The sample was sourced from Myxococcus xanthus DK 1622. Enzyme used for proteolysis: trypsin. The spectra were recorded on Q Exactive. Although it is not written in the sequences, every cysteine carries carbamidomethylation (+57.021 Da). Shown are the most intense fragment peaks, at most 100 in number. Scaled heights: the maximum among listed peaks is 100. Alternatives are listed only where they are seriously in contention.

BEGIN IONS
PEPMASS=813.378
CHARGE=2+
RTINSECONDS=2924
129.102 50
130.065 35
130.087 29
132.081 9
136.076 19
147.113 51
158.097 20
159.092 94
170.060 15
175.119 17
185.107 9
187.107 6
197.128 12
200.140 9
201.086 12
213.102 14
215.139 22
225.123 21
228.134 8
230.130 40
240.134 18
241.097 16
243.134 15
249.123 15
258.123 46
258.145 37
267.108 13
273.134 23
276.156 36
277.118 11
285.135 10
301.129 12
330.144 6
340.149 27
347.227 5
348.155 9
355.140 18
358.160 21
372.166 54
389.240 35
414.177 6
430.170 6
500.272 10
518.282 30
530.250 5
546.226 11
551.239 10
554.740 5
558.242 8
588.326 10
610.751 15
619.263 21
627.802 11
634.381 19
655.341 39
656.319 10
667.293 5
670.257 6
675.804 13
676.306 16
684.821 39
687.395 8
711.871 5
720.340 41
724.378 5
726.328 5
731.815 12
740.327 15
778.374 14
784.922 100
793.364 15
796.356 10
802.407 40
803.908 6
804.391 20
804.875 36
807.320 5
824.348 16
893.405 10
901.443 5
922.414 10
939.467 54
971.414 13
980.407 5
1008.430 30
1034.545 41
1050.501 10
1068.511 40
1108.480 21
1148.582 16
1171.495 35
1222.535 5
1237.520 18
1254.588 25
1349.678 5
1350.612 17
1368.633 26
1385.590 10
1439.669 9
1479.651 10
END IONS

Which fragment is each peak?
y1 147.113, y2 276.156, y3 389.240, y4 518.282, y5 655.341, y6 802.407, y7 939.467, y8 1068.511, y9 1254.588, y9(2+) 627.802, y10 1368.633, y10(2+) 684.821, y11 1439.669, y11(2+) 720.340, b2 258.123, b3 372.166, b4 558.242, b6 824.348, b7 971.414, b8 1108.480, b8(2+) 554.740, b9 1237.520, b9(2+) 619.263, b10 1350.612, b10(2+) 675.804, b11 1479.651, b11(2+) 740.327, y1-H2O 129.102, y1-NH3 130.087, y2-H2O 258.145, y4-H2O 500.272, y8-H2O 1050.501, y10-NH3(2+) 676.306, b3-NH3 355.140, b5-NH3 670.257, b6-NH3 807.320, b8-NH3(2+) 546.226, b9-NH3(2+) 610.751, b10-NH3(2+) 667.293, b11-NH3(2+) 731.815, a2 230.130, a4 530.250, a6 796.356, internal EL-CO 215.139, internal EL-H2O 225.123, internal EL 243.134, internal EH 267.108, internal NW-CO 273.134, internal HF 285.135, internal NW 301.129, internal EHF 414.177, internal NWE 430.170, internal EHFH 551.239, imm. W 159.092

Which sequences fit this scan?
WANWEHFHELEK
How sure: 99%
Likely interfering peptide: EFAENPSYVHLYR (2+), giving y1 175.119, b2 277.118, b3 348.155, y4 588.326, y5 687.395, y8 1034.545, y9 1148.582